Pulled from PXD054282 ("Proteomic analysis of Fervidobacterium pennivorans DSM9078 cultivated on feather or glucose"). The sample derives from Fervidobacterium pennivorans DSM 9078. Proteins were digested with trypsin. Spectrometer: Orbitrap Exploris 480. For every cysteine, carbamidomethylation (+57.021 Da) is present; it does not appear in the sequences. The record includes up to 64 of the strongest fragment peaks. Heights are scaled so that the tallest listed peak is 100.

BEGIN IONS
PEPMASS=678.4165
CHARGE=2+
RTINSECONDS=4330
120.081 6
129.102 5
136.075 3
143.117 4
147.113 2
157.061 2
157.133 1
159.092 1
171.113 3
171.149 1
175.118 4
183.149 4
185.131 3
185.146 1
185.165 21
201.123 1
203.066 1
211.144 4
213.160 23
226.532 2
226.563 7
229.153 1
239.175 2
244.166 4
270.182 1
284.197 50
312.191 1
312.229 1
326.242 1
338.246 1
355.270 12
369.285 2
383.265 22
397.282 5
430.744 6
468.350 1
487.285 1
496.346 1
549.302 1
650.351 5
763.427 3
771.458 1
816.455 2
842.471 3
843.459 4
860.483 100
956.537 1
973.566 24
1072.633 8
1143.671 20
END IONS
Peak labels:
y1: 175.118
y5: 549.302
y6: 650.351
y7: 763.427
y8: 860.483
y8²⁺: 430.744
y9: 973.566
y9²⁺: 487.285
y10: 1072.633
y11: 1143.671
b2: 213.160
b3: 284.197
b4: 383.265
b5: 496.346
y8-H2O: 842.471
y8-NH3: 843.459
y9-NH3: 956.537
a2: 185.165
a4: 355.270
a5: 468.350
int AV-CO: 143.117
int AV: 171.113
int IP-CO: 183.149
int TV: 201.123
int IP: 211.144
int PIT: 312.191
int IAVI: 397.282
Peptide candidates:
1) VIAVIPITSTVSR: 99%
Molecular formula: C61H110N16O18 | Share of listed intensity explained: 86% | Bonds covered: 8 of 12 | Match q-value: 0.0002 | Protein match: DUF370 domain-containing protein (Ferpe_1262, H9UCU9) | Position in protein: 19-31 | Neutral mass: 1354.818 Da | Order taken from the database: V1-I2, S9-S12